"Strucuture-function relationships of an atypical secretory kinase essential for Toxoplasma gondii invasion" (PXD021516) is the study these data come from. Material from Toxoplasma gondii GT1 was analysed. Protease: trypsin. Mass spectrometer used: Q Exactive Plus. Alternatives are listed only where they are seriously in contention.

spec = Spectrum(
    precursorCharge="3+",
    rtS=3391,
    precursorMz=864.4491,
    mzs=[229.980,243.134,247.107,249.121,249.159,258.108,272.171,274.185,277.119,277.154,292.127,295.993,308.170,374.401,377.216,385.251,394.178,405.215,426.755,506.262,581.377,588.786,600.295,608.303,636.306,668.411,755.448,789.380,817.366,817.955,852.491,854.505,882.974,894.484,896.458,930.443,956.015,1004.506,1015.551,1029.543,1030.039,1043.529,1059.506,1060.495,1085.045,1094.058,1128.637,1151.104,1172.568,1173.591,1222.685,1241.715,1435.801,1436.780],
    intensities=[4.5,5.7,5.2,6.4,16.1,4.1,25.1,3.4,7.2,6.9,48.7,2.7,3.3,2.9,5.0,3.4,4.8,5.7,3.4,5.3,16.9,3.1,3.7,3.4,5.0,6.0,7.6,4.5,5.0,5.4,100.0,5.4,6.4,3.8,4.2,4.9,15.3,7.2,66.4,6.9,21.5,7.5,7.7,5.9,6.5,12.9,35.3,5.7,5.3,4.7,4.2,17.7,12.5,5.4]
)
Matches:
1. GAYLEFFEAQGHLIYPSSPVIPR (almost certain)
Modified residues: none
Elemental formula: C123H179N29O33
Theoretical neutral mass: 2590.3220 Da
Explained intensity: 74%
Bond coverage: 15 of 22
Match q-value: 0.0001
Neutral mass: 2590.325 Da
What each peak is: 272.171 is y2, 385.251 is y3, 581.377 is y5, 668.411 is y6, 755.448 is y7, 852.491 is y8, 426.755 is y8++, 1015.551 is y9, 1128.637 is y10, 1241.715 is y11, 1435.801 is y13, 817.955 is y15++, 956.015 is y17++, 1029.543 is y18++, 1094.058 is y19++, 292.127 is b3, 405.215 is b4, 1085.045 is y19-H2O++, 377.216 is a4, 243.134 is int(LE), 249.121 is int(EF-CO), 249.159 is int(YL-CO), 277.119 is int(EF), 277.154 is int(YL), 308.170 is int(GHL)